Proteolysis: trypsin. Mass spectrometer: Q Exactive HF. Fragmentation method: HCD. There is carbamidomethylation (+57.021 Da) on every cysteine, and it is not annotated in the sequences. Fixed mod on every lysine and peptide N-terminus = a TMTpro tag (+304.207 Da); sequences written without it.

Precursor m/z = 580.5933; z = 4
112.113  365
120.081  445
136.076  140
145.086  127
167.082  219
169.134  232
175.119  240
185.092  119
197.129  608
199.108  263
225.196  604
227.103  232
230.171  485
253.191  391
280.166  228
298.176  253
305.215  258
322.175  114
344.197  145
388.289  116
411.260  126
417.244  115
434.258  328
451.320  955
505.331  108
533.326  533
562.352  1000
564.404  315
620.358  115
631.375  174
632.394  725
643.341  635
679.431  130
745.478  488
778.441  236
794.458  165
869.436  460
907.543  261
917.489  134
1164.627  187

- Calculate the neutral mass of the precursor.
  Subtract 1.00728 from the m/z and multiply the result by 4: 2318.344 Da.

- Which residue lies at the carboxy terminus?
  R, arginine.

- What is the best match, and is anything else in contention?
  - EVVLPSLIPVVPEPELER (99%)

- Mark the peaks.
  175.119 = y1; 417.244 = y3; 643.341 = y5; 322.175 = y5^2+; 869.436 = y7; 1164.627 = y10; 434.258 = b1; 533.326 = b2; 632.394 = b3; 745.478 = b4; 505.331 = a2; 280.166 = internal-LPS-H2O; 298.176 = internal-LPS; 411.260 = internal-LPSL; 305.215 = intact tag